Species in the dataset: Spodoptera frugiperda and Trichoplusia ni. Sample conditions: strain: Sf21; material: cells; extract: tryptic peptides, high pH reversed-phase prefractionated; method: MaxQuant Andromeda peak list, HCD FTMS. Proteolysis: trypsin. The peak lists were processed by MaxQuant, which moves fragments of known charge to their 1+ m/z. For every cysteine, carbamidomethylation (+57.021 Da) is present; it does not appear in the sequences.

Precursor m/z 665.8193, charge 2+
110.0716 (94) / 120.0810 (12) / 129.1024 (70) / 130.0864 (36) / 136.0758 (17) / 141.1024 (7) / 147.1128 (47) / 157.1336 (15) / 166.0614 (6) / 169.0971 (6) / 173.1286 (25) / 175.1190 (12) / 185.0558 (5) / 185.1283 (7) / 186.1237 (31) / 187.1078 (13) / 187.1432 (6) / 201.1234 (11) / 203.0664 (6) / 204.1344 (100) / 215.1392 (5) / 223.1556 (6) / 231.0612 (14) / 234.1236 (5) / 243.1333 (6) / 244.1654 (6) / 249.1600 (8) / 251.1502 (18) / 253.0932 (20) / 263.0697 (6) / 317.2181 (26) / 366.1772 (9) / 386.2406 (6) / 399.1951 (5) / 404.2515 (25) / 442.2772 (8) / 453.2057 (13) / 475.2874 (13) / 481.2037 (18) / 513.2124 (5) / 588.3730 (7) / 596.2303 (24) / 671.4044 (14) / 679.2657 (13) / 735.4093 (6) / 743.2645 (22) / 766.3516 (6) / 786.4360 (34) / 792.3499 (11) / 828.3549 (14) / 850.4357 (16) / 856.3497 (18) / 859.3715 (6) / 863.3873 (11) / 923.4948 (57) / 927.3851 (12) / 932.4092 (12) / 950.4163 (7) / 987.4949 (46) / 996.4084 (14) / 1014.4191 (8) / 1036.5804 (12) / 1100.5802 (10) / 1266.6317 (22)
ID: DDLHDM[Oxidation]LASLGK (secure)
Mods: oxidation on M6
Molecular formula: C55H91N15O21S
Matched intensity: 86%
Cleavages seen: 10 of 11
From protein: Myosin regulatory light chain sqh (LOC118274584, A0A2H1W6X1)
Residues the ladder does not order: none
Annotation:
110.0716 (94) "immonium H" / 120.0810 (12) "n/a" / 129.1024 (70) "y1-H2O" / 130.0864 (36) "y1-NH3" / 136.0758 (17) "n/a" / 141.1024 (7) "n/a" / 147.1128 (47) "y1" / 157.1336 (15) "int. LA-CO" / 166.0614 (6) "n/a" / 169.0971 (6) "n/a" / 173.1286 (25) "int. SL-CO" / 175.1190 (12) "n/a" / 185.0558 (5) "n/a" / 185.1283 (7) "int. LA" / 186.1237 (31) "y2-H2O" / 187.1078 (13) "y2-NH3" / 187.1432 (6) "n/a" / 201.1234 (11) "int. SL" / 203.0664 (6) "a2" / 204.1344 (100) "y2" / 215.1392 (5) "n/a" / 223.1556 (6) "int. LH-CO" / 231.0612 (14) "b2" / 234.1236 (5) "n/a" / 243.1333 (6) "n/a" / 244.1654 (6) "n/a" / 249.1600 (8) "n/a" / 251.1502 (18) "int. LH" / 253.0932 (20) "int. HD" / 263.0697 (6) "int. DM[Oxidation]" / 317.2181 (26) "y3" / 366.1772 (9) "int. DLH" / 386.2406 (6) "y4-H2O" / 399.1951 (5) "n/a" / 404.2515 (25) "y4" / 442.2772 (8) "n/a" / 453.2057 (13) "a4" / 475.2874 (13) "y5" / 481.2037 (18) "b4" / 513.2124 (5) "int. LHDM[Oxidation]" / 588.3730 (7) "y6" / 596.2303 (24) "b5" / 671.4044 (14) "y7-CH4SO" / 679.2657 (13) "b6-CH4SO" / 735.4093 (6) "y7" / 743.2645 (22) "b6" / 766.3516 (6) "n/a" / 786.4360 (34) "y8-CH4SO" / 792.3499 (11) "b7-CH4SO" / 828.3549 (14) "a7" / 850.4357 (16) "y8" / 856.3497 (18) "b7" / 859.3715 (6) "n/a" / 863.3873 (11) "b8-CH4SO" / 923.4948 (57) "y9-CH4SO" / 927.3851 (12) "b8" / 932.4092 (12) "n/a" / 950.4163 (7) "b9-CH4SO" / 987.4949 (46) "y9" / 996.4084 (14) "b9-H2O" / 1014.4191 (8) "b9" / 1036.5804 (12) "y10-CH4SO" / 1100.5802 (10) "y10" / 1266.6317 (22) "n/a"